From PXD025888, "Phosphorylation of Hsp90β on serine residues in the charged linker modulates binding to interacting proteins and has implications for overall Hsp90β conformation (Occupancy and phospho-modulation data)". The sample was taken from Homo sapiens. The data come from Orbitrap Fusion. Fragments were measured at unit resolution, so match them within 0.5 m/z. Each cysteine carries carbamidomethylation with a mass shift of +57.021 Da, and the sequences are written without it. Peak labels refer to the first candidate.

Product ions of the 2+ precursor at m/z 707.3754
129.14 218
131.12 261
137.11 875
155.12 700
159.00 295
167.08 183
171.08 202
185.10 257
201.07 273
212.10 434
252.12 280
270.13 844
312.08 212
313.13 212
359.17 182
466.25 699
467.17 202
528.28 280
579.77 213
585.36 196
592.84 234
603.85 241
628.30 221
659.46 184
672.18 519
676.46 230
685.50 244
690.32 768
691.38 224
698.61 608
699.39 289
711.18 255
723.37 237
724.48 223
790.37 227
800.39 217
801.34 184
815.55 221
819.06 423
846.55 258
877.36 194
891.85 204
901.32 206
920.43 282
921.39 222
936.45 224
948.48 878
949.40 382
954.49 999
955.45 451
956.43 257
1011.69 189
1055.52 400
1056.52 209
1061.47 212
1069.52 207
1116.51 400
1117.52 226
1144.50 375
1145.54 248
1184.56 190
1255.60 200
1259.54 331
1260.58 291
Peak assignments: 155.12 [y1 +K[+8.0142]]; 270.13 [y2 +D]; 466.25 [y4 +PV]; 691.38 [y6 +PQ]; 954.49 [y8 +PR[+10.0083]]; 1055.52 [y9 +T]; 528.28 [y9++]; 1184.56 [y10 +E]; 592.84 [y10++]; 1255.60 [y11 +A]; 628.30 [y11++]; 672.18 [y12++ +S]; 159.00 [b2 +AS]; 359.17 [b4 +AE]; 723.37 [b7 +TPR[+10.0083]]; 948.48 [b9 +PQ]; 1144.50 [b11 +PV]; 1259.54 [b12 +D]; 137.11 [y1-H2O]; 252.12 [y2-H2O]; 936.45 [y8-H2O]; 212.10 [b3-H2O]; 131.12 [a2]; 920.43 [a9]; 698.61 [parent-H2O++]; 467.17 [y4 iso1]; 949.40 [b9 iso1]; 955.45 [y8 iso1]; 1056.52 [y9 iso1]; 1145.54 [b11 iso1]; 1260.58 [b12 iso1]
Candidate: ASAETPR[+10.0083]PQPVDK[+8.0142]
Reliability: near certain, 99%
Elemental formula: C47[13C]12H98N12[15N]6O21
Theoretical neutral mass: 1412.7379 Da
Precursor error: -1.1 ppm
Bond coverage: 9 of 12
From protein: RING finger protein 214 (RNF214, Q8ND24)
Protein's organism: Homo sapiens